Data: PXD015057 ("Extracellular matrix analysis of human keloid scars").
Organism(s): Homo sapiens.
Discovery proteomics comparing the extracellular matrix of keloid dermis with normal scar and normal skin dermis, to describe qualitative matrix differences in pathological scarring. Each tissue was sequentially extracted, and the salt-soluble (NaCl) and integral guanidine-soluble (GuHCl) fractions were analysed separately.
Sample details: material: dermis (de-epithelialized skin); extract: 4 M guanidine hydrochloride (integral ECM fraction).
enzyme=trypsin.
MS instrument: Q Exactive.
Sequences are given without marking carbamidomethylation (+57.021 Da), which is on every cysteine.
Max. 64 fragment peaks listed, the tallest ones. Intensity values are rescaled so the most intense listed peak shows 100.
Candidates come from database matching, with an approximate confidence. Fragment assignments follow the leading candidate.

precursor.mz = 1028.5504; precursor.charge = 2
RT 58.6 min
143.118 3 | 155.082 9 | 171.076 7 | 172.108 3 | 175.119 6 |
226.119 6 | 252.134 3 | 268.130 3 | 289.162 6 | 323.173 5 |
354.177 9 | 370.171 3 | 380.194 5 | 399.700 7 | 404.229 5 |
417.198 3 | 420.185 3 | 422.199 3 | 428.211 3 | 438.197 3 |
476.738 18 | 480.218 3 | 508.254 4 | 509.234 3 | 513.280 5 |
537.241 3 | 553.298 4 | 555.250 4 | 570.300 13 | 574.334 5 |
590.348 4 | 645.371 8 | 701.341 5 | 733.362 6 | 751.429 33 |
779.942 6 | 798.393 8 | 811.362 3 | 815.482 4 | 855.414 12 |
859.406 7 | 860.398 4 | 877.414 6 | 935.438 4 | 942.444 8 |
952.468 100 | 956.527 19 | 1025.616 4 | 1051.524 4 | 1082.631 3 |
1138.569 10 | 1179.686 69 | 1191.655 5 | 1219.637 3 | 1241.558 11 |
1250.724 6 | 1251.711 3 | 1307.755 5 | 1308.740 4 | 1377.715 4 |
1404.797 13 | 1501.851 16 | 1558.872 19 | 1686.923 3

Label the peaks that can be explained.
175.119: y1 +R | 404.229: y4 +TGA | 574.334: y6 +GI | 645.371: y7 +A | 815.482: y9 +GI | 1025.616: y11 +PL | 1082.631: y12 +G | 1179.686: y13 +P | 590.348: y13^2+ | 1250.724: y14 +A | 1307.755: y15 +G | 1404.797: y16 +P | 1501.851: y17 +P | 751.429: y17^2+ | 1558.872: y18 +G | 779.942: y18^2+ | 1686.923: y19 +Q | 956.527: y22^2+ +PGA | 370.171: b5 | 555.250: b7 +QG | 877.414: b11 | 480.218: b6-H2O | 537.241: b7-H2O | 859.406: b11-H2O | 860.398: b11-NH3 | 155.082: internal-PG | 226.119: internal-PGA | 252.134: internal-GPP | 323.173: internal-PPGA | 354.177: internal-PGAQ | 380.194: internal-QGPP | 508.254: internal-PGAQGP

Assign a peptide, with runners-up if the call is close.
GSPGAQGPPGAPGPLGIAGITGAR [almost certain]

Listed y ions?
y1, y4, y6, y7, y9, y11, y12, y13, y14, y15, y16, y17, y18, y19 and y22.

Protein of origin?
Collagen alpha-1(III) chain (COL3A1, P02461), residues 933 to 956.

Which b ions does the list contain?
b5, b7 and b11.